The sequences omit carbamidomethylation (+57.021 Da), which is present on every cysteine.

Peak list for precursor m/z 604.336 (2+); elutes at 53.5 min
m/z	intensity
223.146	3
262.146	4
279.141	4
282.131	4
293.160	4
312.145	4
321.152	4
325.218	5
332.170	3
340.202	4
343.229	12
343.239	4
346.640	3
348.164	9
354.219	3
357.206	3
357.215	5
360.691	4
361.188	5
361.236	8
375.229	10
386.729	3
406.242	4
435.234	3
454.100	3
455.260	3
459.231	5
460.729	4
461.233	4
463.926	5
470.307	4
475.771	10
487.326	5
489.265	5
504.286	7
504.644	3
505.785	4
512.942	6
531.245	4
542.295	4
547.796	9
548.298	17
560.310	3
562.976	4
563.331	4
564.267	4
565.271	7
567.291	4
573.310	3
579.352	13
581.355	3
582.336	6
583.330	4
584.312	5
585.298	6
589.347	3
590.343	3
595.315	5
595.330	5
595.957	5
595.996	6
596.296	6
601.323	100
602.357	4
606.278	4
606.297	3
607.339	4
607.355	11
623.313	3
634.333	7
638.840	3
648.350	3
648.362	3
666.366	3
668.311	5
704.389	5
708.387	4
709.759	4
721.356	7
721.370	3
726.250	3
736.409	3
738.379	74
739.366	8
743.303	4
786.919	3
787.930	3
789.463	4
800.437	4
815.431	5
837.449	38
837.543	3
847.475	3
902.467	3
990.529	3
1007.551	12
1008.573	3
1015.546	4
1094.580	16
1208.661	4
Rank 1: LSGIVHPELSR
Reliability: low
Not ruled out: LSGLVHPELSR, low
These differ only by I and L, which have the same mass.
Neutral mass: 1206.657 Da
Labelled peaks under the best match:
* 262.15 = y2
* 357.21 = internal SGIV
* 357.22 = y3-H2O
* 360.69 = y6-H2O²⁺
* 361.19 = y6-NH3²⁺
* 375.23 = y3
* 475.77 = y8²⁺
* 504.29 = y9²⁺
* 547.80 = y10²⁺
* 579.35 = a6
* 589.35 = b6-H2O
* 595.33 = precursor-H2O²⁺
* 601.32 = y5
* 607.36 = b6
* 704.39 = b7
* 721.36 = y6-NH3
* 738.38 = y6
* 815.43 = b8-H2O
* 837.45 = y7
* 990.53 = y9-NH3
* 1007.55 = y9
* 1015.55 = b10-H2O
* 1094.58 = y10

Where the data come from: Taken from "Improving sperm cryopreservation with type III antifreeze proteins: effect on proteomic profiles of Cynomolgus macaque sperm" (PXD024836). Washed sperm were sonicated in lysis buffer, and protein was quantified by BCA and digested with trypsin. Peptides were separated on a 25 cm C18 column with a nanoElute UHPLC and analysed label-free on a timsTOF Pro in PASEF mode. Proteolysis was carried out with trypsin. Instrument used: timsTOF Pro.